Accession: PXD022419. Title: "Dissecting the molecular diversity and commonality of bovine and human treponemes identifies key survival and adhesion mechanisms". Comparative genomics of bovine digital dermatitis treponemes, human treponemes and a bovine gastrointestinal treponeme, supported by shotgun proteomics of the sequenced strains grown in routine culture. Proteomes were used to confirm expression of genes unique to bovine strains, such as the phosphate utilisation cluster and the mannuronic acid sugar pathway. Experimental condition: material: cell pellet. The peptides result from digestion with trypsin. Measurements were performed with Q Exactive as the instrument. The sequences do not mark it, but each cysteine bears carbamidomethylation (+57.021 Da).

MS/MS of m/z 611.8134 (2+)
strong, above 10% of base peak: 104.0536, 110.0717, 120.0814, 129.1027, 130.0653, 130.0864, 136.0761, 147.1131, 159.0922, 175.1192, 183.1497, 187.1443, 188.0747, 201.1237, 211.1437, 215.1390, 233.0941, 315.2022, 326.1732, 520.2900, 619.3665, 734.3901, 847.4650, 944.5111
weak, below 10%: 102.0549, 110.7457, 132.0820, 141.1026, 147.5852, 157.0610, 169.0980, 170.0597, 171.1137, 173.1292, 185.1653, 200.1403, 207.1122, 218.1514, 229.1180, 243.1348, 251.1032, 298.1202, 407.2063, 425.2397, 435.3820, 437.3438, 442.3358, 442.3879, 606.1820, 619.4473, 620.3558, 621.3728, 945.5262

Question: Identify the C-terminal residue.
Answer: Arginine, i.e. R.

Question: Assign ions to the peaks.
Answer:
y1: 175.1192
y3: 407.2063
y4: 520.2900
y5: 619.3665
y6: 734.3901
y7: 847.4650
y8: 944.5111
a2: 251.1032
internal DPL: 326.1732
internal PLDV: 425.2397
imm. M: 104.0536
imm. Y: 136.0761

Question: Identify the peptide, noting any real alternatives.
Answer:
#1 YDPLDVLTMR, probability 99%